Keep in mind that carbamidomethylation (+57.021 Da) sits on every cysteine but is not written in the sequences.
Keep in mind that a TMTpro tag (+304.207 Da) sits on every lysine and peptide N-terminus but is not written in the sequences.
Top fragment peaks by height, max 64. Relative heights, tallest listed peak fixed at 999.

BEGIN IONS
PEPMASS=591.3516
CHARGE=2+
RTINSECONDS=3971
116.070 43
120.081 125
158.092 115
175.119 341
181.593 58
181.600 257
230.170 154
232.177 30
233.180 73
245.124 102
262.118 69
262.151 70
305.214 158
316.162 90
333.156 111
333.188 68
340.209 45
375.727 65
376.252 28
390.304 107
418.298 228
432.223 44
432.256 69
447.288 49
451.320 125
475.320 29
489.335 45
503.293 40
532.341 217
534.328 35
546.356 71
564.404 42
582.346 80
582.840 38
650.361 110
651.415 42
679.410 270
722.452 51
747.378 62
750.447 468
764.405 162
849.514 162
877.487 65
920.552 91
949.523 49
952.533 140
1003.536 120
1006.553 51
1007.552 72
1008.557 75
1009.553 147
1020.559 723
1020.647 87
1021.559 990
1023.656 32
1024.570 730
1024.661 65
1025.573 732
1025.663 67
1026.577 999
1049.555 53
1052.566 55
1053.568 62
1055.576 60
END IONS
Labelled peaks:
- 120.081: F immonium
- 158.092: y1-17
- 175.119: y1
- 245.124: y2-17
- 262.151: y2
- 305.214: cleaved tag
- 316.162: y3-17
- 333.156: int. NFA
- 333.188: y3
- 390.304: a1
- 418.298: b1
- 432.223: int. NFAV
- 432.256: y4
- 503.293: y5
- 532.341: b2
- 582.346: prec-18^2
- 582.840: prec-17^2
- 650.361: y6
- 651.415: a3
- 679.410: b3
- 722.452: a4
- 747.378: y7-17
- 750.447: b4
- 764.405: y7
- 849.514: b5
- 920.552: b6
Proposed sequence: LNFAVASR
Match confidence: 0.99
Also possible: none
Calculated monoisotopic mass: 1180.6889 Da | Share of listed intensity explained: 34% | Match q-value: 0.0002 | Precursor neutral mass: 1180.689 Da | Order not fixed by the main ion series: none

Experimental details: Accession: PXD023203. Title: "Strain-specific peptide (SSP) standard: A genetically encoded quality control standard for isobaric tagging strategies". The sample material stems from Mus musculus. The sample: material: liver; mixed channels: liver from 8 mouse strains (129S1/SvImJ, A/J, C57BL/6J, CAST/EiJ, NOD/ShiLtJ, NZO/HlLtJ, PWK/PhJ, WSB/EiJ). Digestion protease: trypsin. Instrument used: Orbitrap Eclipse. Fragmentation used: HCD.